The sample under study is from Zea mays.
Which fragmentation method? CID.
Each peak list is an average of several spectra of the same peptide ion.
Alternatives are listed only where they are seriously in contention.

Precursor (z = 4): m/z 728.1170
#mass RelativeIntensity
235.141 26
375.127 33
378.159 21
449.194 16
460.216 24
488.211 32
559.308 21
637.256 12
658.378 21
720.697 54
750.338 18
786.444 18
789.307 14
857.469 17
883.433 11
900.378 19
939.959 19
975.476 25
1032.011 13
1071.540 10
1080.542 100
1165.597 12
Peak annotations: y5 (559.308), y6 (658.378), y7 (786.444), y8 (857.469), y17++ (939.959), y18++ (975.476), y19++ (1032.011), y20++ (1080.542), y20+++ (720.697), y22++ (1165.597), b3 (378.159), b4 (449.194), b6 (637.256), b7 (750.338), y20-H2O++ (1071.540), a2 (235.141), int(DAMG) (375.127)
Likeliest peptide: YVDAMGLPIASDHTHLTTEAQVQLGNK (90%)
Calculated monoisotopic mass: 2908.4389 Da
Residues whose order the peaks leave open: Y1-D3, S11-E19, Q23-K27